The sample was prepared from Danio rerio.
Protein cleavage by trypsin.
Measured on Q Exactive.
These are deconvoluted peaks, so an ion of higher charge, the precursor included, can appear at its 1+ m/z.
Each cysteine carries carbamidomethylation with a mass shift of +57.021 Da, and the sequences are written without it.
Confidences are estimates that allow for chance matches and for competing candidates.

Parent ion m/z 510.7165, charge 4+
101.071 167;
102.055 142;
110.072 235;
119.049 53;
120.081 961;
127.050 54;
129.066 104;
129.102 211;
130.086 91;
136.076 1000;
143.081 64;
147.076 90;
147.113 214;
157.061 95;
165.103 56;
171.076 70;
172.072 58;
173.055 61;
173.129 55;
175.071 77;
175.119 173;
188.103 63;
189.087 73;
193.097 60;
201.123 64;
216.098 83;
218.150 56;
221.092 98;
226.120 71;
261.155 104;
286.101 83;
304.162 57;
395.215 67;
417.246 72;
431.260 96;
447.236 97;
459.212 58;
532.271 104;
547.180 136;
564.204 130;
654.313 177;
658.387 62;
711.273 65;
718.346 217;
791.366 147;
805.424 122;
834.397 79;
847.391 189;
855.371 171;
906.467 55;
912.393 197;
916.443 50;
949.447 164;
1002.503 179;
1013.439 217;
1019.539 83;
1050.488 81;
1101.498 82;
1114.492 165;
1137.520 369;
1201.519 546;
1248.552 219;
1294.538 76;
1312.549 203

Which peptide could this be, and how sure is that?
1. YGDGGNFQSTTGHCVHM(ox)R	0.99

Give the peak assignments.
- 101.07: Imm-Q
- 110.07: Imm-H
- 120.08: Imm-F
- 136.08: Imm-Y
- 171.08: int ST-H2O
- 172.07: int GN
- 173.06: int GD
- 175.12: y1
- 188.10: int QS-CO
- 189.09: int ST
- 193.10: a2
- 216.10: int QS
- 221.09: b2
- 395.22: y3-CH4SO
- 459.21: y3
- 547.18: b6-NH3
- 564.20: b6
- 654.31: y5-CH4SO
- 711.27: b7
- 855.37: y6
- 912.39: y7
- 949.45: y8-CH4SO
- 1013.44: y8
- 1050.49: y9-CH4SO
- 1114.49: y9
- 1137.52: y10-CH4SO
- 1201.52: y10
- 1312.55: y11-NH3